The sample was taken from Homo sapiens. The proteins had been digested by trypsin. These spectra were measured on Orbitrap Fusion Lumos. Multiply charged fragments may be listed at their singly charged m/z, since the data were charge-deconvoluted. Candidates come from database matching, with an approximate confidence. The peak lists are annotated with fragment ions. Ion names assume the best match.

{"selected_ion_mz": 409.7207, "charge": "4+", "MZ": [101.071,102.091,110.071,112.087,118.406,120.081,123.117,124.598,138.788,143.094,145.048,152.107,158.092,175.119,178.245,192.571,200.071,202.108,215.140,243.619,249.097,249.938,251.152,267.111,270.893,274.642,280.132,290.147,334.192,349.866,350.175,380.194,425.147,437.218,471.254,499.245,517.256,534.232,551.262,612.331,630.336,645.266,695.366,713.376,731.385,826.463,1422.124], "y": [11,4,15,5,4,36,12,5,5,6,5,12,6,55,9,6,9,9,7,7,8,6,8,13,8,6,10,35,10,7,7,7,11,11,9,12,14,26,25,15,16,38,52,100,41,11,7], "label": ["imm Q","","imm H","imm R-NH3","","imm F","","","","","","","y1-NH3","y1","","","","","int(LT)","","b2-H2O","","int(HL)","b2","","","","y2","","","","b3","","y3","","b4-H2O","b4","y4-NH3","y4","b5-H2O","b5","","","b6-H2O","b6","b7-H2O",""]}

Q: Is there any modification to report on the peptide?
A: No, nothing to report.

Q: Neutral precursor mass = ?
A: Evaluating 4 × (m/z − 1.00728) gives 1634.854 Da.

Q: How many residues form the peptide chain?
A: 13 residues long.

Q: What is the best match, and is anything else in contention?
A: {"EHLHLTIIQNFDR": "99%"}